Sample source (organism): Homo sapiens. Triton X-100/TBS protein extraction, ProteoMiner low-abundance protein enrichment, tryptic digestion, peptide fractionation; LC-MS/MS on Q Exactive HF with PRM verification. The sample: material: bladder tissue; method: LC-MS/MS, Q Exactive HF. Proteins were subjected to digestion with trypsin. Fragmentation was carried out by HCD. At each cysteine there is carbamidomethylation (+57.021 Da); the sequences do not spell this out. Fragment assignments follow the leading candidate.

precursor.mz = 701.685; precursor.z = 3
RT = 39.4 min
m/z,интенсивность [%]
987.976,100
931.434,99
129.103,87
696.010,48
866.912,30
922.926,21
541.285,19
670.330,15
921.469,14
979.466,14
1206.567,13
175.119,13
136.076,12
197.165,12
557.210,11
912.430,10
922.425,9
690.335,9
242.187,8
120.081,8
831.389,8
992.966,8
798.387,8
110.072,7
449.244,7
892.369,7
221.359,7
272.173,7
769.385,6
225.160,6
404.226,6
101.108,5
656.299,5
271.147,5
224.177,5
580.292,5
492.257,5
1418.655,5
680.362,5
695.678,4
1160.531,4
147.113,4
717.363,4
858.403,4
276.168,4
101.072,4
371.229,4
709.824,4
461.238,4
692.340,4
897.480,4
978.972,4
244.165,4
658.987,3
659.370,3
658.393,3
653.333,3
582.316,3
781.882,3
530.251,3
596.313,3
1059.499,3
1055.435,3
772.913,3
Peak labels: {"175.119": "y1", "276.168": "y2", "404.226": "y3", "541.285": "y4", "271.147": "y4^2", "670.330": "y5", "798.387": "y6", "912.430": "y7", "1059.499": "y8", "530.251": "y8^2", "1206.567": "y9", "1418.655": "y11", "709.824": "y11^2", "831.389": "y13^2", "866.912": "y14^2", "931.434": "y15^2", "987.976": "y16^2", "658.987": "y16^3", "242.187": "b2", "371.229": "b3", "897.480": "b8", "449.244": "b8^2", "596.313": "b10^2", "653.333": "b11^2", "717.363": "b12^2", "781.882": "b13^2", "858.403": "y14-NH3^2", "922.425": "y15-H2O^2", "922.926": "y15-NH3^2", "978.972": "y16-H2O^2", "979.466": "y16-NH3^2", "224.177": "b2-H2O", "225.160": "b2-NH3", "101.108": "a1", "695.678": "prec-H2O^3", "696.010": "prec-NH3^3", "101.072": "imm. Q", "110.072": "imm. H", "120.081": "imm. F"}
Shortlist:
* KLEASRPDFFNQEHQTR, 99%
PTMs: none
Monoisotopic mass: 2102.0293 Da